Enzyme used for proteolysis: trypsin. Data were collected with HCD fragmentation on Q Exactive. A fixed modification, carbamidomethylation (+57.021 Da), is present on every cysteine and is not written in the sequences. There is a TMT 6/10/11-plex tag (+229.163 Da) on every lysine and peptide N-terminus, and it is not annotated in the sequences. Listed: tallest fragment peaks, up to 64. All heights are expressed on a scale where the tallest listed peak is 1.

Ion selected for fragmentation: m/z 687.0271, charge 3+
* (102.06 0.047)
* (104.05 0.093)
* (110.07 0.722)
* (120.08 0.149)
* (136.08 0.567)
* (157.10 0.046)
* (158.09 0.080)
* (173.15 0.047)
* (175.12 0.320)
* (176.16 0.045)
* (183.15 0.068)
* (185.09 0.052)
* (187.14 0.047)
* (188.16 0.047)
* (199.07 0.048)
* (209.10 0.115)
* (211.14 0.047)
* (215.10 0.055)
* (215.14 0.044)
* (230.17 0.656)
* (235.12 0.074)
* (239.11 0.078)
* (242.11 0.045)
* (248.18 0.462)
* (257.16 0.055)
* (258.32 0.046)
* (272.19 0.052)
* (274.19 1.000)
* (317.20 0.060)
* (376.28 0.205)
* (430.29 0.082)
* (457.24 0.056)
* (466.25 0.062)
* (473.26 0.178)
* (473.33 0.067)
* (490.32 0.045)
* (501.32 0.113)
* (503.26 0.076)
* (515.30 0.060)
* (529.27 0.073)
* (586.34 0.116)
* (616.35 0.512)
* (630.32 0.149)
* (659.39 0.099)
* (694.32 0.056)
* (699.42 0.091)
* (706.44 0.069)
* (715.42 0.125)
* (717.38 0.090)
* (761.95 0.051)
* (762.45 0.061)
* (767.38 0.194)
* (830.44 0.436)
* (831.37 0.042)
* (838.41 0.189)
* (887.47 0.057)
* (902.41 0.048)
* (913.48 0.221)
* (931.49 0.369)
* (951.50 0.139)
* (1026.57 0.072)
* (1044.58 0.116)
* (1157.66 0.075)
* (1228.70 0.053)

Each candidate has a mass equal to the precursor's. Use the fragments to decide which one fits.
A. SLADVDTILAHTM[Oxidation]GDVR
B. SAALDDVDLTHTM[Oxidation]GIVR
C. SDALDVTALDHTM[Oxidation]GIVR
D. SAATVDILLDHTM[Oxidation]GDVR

Candidate A, SLADVDTILAHTM[Oxidation]GDVR. Series b and y, matched ions: 15 for A, 3 for B, 7 for C and 7 for D.

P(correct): 0.99
Peak assignments: 274.19 (y2); 110.07 (Imm-H); 230.17 (whole tag); 616.35 (b4); 830.44 (b6); 931.49 (b7); 175.12 (y1); 913.48 (b7-H2O); 767.38 (y7-CH4SO); 838.41 (y8-CH4SO); 630.32 (y6-CH4SO); 951.50 (y9-CH4SO); 715.42 (b5); 1044.58 (b8); 209.10 (internal AH); 501.32 (b3); 104.05 (Imm-M); 430.29 (b2); 158.09 (y1-NH3); 239.11 (internal HT); 1157.66 (b9); 529.27 (y5-CH4SO); 1026.57 (b8-H2O); 473.33 (a3); 317.20 (b1); 694.32 (y6); 215.10 (internal DV); 257.16 (y2-NH3); 1228.70 (b10); 902.41 (y8); 187.14 (internal TI-CO); 215.14 (internal TI); 831.37 (y7)